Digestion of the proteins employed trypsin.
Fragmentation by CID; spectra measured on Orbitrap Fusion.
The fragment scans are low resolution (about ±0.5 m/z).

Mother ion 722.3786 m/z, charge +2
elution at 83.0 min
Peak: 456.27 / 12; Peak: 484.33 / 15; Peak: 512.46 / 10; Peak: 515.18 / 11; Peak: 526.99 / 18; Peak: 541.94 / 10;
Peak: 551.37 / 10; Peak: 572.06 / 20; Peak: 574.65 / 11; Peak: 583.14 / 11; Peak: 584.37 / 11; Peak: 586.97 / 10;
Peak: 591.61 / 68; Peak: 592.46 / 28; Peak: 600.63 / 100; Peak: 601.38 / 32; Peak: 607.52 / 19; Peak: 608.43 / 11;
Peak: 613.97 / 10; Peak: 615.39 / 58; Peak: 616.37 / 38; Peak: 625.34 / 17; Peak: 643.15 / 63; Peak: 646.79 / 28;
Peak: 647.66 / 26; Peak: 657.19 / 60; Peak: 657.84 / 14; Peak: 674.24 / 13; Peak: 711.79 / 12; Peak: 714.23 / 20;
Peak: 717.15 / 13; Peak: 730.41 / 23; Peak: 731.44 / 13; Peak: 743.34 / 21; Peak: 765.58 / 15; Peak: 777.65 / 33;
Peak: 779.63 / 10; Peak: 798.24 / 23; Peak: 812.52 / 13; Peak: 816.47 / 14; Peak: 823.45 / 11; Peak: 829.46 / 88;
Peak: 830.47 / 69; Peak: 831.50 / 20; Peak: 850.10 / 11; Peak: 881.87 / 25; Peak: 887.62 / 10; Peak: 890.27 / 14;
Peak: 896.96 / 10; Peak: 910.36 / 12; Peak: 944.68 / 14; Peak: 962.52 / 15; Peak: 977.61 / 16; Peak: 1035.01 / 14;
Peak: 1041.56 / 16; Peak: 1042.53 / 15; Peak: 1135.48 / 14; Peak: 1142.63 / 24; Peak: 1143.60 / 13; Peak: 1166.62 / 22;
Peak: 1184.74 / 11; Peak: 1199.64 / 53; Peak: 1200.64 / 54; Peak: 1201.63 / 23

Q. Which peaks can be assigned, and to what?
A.
b11(2+)	600.63
y8	829.46
y6 or b5	615.39
b11	1199.64
b10	1142.63
b6	730.41
y11-NH3	1166.62
b9	1041.56
b10+i	1143.60
b6+i	731.44

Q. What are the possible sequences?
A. IM(ox)RPTDVPDTGLL [99%]

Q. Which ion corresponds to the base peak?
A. The identity of the m/z 600.63 peak is b11(2+): the first 11 residues (IMRPTDVPDTG), charge 2+.

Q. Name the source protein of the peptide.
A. Serine/threonine-protein phosphatase PP1-beta catalytic subunit (PPP1CB, P62140), residues 188 to 200.

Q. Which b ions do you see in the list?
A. b6, b9, b10 and b11.